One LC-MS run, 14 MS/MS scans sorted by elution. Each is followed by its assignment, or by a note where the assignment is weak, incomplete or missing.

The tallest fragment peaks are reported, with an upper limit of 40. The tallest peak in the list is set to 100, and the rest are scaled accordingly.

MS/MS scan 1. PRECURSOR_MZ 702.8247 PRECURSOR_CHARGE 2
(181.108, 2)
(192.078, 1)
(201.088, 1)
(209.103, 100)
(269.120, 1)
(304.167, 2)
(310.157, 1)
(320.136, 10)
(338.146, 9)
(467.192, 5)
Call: HAEEYGAETLER
How sure: 65%
Observed mass: 1403.635 Da
Labelled peaks: b2 = 209.103, b3-H2O = 320.136, b3 = 338.146, b4 = 467.192, a2 = 181.108, y2 = 304.167, internal AE = 201.088, a3 = 310.157

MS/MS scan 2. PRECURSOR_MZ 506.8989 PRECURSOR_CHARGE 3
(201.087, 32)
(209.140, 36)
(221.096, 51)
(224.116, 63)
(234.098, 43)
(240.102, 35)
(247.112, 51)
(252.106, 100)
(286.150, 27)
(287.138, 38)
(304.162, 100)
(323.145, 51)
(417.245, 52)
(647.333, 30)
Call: GGHAEEYGAETLER
How sure: 85%
Backbone bonds with an ion: 5 of 13
Observed mass: 1517.675 Da
Labelled peaks: b3 = 252.106, y2 = 304.162, a3 = 224.116, y3 = 417.245, b4 = 323.145, b3-H2O = 234.098, y2-NH3 = 287.138, internal AE = 201.087, y5 = 647.333, y2-H2O = 286.150

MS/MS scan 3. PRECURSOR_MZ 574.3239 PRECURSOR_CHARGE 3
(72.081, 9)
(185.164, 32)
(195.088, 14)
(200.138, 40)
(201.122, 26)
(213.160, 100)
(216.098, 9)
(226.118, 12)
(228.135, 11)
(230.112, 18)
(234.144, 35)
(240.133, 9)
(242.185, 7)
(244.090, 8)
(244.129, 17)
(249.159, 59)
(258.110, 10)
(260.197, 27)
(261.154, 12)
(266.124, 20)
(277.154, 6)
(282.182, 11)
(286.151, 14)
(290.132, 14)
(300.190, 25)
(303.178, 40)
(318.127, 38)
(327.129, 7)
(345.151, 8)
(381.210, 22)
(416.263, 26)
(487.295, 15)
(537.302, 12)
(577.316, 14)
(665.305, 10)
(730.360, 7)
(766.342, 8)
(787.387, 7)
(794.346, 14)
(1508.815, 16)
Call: VLSAADK[Carbamidomethyl]TNVKGVFSK
How sure: 15%
Next best: VLSAADKTNVK[Carbamidomethyl]GVFSK [15%]; VLSAAD[Carbamidomethyl]KTNVKGVFSK [10%]
Same sequence; the site is what is uncertain.
Observed mass: 1719.950 Da
Labelled peaks (first sequence): b2 = 213.160, y2 = 234.144, a2 = 185.164, b3 = 300.190, y3 = 381.210, internal SAA = 230.112, y14 = 1508.815, y5 = 537.302, b3-H2O = 282.182, imm V = 72.081

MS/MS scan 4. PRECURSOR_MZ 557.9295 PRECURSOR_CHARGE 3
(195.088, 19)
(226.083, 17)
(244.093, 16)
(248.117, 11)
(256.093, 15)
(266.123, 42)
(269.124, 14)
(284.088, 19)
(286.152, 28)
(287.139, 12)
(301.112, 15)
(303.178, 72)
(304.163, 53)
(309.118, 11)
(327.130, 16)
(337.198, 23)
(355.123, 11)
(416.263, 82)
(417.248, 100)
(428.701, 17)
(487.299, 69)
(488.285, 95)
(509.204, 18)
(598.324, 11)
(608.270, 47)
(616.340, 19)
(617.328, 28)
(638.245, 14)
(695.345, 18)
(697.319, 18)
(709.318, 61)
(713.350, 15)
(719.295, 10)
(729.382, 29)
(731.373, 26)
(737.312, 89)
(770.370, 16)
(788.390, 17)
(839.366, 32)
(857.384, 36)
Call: VAGHQDEFGN[Deamidated]EALQR
How sure: 95%
Backbone bonds with an ion: 8 of 14
Observed mass: 1670.767 Da
Labelled peaks: b7 = 737.312, y3 = 416.263, y2 = 303.178, y4 = 487.299, b6 = 608.270, internal AGH = 266.123, y2-NH3 = 286.152, y6 = 731.373, y5 = 616.340, y7 = 788.390, y7-H2O = 770.370, y6-H2O = 713.350, y5-H2O = 598.324

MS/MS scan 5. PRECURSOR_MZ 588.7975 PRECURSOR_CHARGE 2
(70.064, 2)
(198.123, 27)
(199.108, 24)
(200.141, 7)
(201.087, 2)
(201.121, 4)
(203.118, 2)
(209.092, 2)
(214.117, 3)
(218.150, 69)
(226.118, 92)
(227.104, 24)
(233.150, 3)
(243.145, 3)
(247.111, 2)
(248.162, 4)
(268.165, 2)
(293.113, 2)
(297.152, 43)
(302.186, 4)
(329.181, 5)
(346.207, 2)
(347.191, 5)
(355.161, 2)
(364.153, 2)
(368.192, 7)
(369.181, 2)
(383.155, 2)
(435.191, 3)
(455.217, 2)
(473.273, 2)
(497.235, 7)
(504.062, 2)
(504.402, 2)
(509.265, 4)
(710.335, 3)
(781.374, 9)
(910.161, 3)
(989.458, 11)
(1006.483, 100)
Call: GIPQAAEYQ[Deamidated]AK
How sure: 85%
Backbone bonds with an ion: 6 of 10
Observed mass: 1175.580 Da
Labelled peaks: y9 = 1006.483, internal PQ = 226.118, y2 = 218.150, internal PQ-CO = 198.123, y9-NH3 = 989.458, y7 = 781.374, internal PQAAE = 497.235, y2-H2O = 200.141, internal PQAA = 368.192, y3 = 347.191, y3-H2O = 329.181, y2-NH3 = 201.121, y6 = 710.335, b3 = 268.165, y8++ = 455.217, internal AEY = 364.153, imm P = 70.064, internal EY = 293.113, internal AE = 201.087

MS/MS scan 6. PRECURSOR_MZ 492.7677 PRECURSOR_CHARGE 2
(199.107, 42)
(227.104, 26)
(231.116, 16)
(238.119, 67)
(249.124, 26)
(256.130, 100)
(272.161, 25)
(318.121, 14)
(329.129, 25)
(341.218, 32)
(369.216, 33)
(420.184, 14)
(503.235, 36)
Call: PTGLLPAC[Carbamidomethyl]R
How sure: 98%
Backbone bonds with an ion: 4 of 8
Observed mass: 983.521 Da
Labelled peaks: b3 = 256.130, b3-H2O = 238.119, b2 = 199.107, y4 = 503.235, b4 = 369.216, a4 = 341.218, internal TGL = 272.161, internal PAC[Carbamidomethyl] = 329.129, y2-NH3 = 318.121

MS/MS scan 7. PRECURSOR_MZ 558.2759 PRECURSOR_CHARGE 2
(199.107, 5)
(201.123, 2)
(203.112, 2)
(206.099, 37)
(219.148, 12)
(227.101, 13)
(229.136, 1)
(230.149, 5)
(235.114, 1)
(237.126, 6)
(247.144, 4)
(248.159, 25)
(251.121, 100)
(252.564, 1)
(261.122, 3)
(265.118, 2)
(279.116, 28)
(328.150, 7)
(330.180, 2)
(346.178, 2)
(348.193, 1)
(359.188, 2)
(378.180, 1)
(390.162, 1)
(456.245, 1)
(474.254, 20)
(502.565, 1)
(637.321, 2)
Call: MFVTYPQ[Deamidated]TK
How sure: 95%
Backbone bonds with an ion: 5 of 8
Observed mass: 1114.537 Da
Labelled peaks: a2 = 251.121, b2 = 279.116, y2 = 248.159, y4 = 474.254, internal PQ[Deamidated] = 227.101, internal FV-CO = 219.148, internal PQ[Deamidated]T = 328.150, y2-H2O = 230.149, internal PQ[Deamidated]-CO = 199.107, internal FV = 247.144, internal YP = 261.122, internal TY = 265.118, internal VT = 201.123, internal FVT-H2O = 330.180, y5 = 637.321, y3-H2O = 359.188, b3 = 378.180, internal FVT = 348.193, y4-H2O = 456.245, internal YPQ[Deamidated] = 390.162

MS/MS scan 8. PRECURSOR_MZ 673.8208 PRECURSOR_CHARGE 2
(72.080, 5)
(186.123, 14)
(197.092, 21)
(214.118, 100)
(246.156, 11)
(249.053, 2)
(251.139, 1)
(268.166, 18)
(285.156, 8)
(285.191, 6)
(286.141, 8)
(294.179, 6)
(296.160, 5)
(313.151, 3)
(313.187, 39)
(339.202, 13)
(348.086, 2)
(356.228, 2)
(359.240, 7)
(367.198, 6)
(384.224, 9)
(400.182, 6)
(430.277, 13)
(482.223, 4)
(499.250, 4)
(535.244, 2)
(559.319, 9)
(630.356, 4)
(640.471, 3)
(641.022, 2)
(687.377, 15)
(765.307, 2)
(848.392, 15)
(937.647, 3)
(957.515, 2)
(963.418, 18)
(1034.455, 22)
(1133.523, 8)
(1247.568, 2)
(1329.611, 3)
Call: unknown
Observed mass: 1345.627 Da

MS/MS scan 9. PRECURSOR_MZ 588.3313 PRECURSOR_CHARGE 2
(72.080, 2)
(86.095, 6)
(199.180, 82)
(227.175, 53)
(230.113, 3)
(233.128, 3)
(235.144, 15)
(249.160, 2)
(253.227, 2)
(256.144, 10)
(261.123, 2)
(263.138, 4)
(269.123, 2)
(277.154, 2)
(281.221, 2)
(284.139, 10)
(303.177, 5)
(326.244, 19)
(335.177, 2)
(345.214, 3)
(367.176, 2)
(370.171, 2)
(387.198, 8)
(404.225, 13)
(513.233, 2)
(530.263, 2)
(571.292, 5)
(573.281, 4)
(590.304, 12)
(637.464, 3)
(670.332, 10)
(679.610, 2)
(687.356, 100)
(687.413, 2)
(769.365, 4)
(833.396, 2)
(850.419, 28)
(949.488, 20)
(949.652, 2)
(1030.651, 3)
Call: LIVYPWTQR
How sure: 99%
Backbone bonds with an ion: 6 of 8
Observed mass: 1174.648 Da
Labelled peaks: y5 = 687.356, a2 = 199.180, b2 = 227.175, y6 = 850.419, y7 = 949.488, b3 = 326.244, internal VY-CO = 235.144, y3 = 404.225, y4 = 590.304, internal PW = 284.139, internal PW-CO = 256.144, y5-NH3 = 670.332, y3-NH3 = 387.198, imm L/I = 86.095, y2 = 303.177, internal VY = 263.138, y4-NH3 = 573.281, internal TQ = 230.113, internal YP-CO = 233.128, y5-H2O++ = 335.177, y6-NH3 = 833.396, internal YP = 261.123, imm V = 72.080

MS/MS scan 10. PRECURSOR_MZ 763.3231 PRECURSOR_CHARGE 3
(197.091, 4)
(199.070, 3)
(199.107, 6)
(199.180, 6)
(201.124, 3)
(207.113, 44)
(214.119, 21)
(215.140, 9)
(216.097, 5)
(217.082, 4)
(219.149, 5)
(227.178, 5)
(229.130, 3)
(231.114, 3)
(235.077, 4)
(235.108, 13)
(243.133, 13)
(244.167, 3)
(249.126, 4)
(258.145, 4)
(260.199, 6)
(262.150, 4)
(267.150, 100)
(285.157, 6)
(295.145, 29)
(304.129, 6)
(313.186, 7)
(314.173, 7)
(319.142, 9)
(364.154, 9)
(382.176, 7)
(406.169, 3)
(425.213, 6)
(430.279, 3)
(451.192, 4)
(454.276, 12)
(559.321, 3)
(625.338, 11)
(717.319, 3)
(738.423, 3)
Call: SFEAGHDAFM[Oxidation]SEFVYEYSR
How sure: 40%
Observed mass: 2286.947 Da
Labelled peaks: a2 = 207.113, b2 = 235.108, b3 = 364.154, y3 = 425.213, y2 = 262.150, y5 = 717.319

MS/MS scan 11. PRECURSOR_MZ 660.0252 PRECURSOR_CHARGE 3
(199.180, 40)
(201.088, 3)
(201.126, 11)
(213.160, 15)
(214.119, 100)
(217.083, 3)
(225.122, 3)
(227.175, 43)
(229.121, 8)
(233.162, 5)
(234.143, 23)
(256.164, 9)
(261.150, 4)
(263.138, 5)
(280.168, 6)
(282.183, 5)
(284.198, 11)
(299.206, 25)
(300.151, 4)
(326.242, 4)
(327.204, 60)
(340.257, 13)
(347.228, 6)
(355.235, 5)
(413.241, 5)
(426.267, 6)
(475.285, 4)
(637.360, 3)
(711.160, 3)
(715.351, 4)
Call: AAALVEAVNHIDDIAGALSK
How sure: 85%
Backbone bonds with an ion: 6 of 19
Observed mass: 1977.054 Da
Labelled peaks: b3 = 214.119, b4 = 327.204, a4 = 299.206, y2 = 234.143, internal LV = 213.160, internal ALV = 284.198, y4-NH3++ = 201.126, internal AAL = 256.164, y3 = 347.228, b5 = 426.267, internal AALV = 355.235, internal ALVE = 413.241, y5 = 475.285, internal EA = 201.088

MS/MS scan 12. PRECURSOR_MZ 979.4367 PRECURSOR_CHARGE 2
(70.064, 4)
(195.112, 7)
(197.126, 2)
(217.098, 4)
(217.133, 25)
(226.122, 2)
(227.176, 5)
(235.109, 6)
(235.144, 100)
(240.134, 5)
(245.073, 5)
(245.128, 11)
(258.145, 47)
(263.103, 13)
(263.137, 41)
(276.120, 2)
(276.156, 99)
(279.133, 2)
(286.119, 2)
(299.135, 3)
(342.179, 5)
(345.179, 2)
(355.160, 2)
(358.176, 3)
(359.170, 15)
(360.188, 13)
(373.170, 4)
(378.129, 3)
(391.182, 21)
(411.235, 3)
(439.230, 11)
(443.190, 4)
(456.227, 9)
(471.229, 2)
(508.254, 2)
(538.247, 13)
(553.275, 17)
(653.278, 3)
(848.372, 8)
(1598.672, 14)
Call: YVPPPFNPDMFN[Deamidated]FDEK
How sure: 85%
Backbone bonds with an ion: 6 of 15
Observed mass: 1956.859 Da
Labelled peaks: a2 = 235.144, y2 = 276.156, y2-H2O = 258.145, b2 = 263.137, y3 = 391.182, internal PPPFN = 553.275, internal PFN = 359.170, y13 = 1598.672, b3 = 360.188, internal FN[Deamidated] = 263.103, y4 = 538.247, b4-H2O = 439.230, b2-H2O = 245.128, y14++ = 848.372, internal PP = 195.112, internal FN[Deamidated]-CO = 235.109, b3-H2O = 342.179, imm P = 70.064, y3-H2O = 373.170, y5 = 653.278, internal N[Deamidated]FD = 378.129, internal VP = 197.126

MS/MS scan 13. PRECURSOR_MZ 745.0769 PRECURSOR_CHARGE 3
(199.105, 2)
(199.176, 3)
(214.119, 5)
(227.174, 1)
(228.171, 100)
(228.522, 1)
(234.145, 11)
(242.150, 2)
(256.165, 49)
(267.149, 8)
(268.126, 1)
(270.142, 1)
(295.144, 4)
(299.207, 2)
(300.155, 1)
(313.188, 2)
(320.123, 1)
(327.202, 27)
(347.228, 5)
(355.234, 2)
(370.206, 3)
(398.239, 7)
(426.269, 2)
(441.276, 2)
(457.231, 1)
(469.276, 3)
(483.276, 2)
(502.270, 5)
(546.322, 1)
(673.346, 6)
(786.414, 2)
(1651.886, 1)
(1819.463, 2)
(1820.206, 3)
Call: K[Formyl]VAAALVEAVNHIDDIAGALSK
How sure: 35%
Observed mass: 2232.209 Da
Labelled peaks: a2 = 228.171, b2 = 256.165, b3 = 327.202, y2 = 234.145, b4 = 398.239, internal VN = 214.119, y3 = 347.228, b5 = 469.276, internal AALV = 355.234, a3 = 299.207, internal VAAA = 313.188, internal VAA = 242.150, internal IDDI = 457.231, y6 = 546.322, internal VEA = 300.155

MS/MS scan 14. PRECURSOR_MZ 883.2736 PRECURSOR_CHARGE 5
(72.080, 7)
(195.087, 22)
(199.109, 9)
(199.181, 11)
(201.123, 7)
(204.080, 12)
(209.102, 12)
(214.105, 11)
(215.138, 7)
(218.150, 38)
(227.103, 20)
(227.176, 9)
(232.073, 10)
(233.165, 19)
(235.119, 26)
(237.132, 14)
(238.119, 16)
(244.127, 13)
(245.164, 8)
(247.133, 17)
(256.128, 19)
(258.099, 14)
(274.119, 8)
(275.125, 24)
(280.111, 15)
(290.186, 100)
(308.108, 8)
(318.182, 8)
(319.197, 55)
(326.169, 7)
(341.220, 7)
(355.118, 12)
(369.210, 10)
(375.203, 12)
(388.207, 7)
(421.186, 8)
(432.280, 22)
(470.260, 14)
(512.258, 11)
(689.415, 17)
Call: [Carbamidomethyl]-FLGHC[Carbamidomethyl]FLVVVAIHHPSALTPEVHASLDKFLC[Carbamidomethyl]AVGTVLTAK
How sure: 40%
Observed mass: 4411.332 Da
Labelled peaks: a2 = 290.186, y3 = 319.197, y2 = 218.150, internal HP = 235.119, internal HH = 275.125, internal GH = 195.087, y4 = 432.280, internal PE = 227.103, internal PSA = 256.128, y7 = 689.415, internal PSA-H2O = 238.119, internal C[Carbamidomethyl]F-CO = 280.111, internal PSALT = 470.260, internal VH = 237.132, internal DK = 244.127, internal HA = 209.102, internal GHC[Carbamidomethyl] = 355.118, internal C[Carbamidomethyl]A-CO = 204.080, b3 = 375.203, b4 = 512.258, internal C[Carbamidomethyl]A = 232.073, internal PSAL = 369.210, internal TP = 199.109, b2 = 318.182, internal C[Carbamidomethyl]F = 308.108, internal LT = 215.138, internal IHH = 388.207, imm V = 72.080, y2-NH3 = 201.123, internal PEV = 326.169

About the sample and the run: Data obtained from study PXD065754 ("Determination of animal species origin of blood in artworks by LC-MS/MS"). Sample conditions: extract: tryptic peptide digest. Proteins were subjected to digestion with trypsin. Spectrometer: timsTOF HT.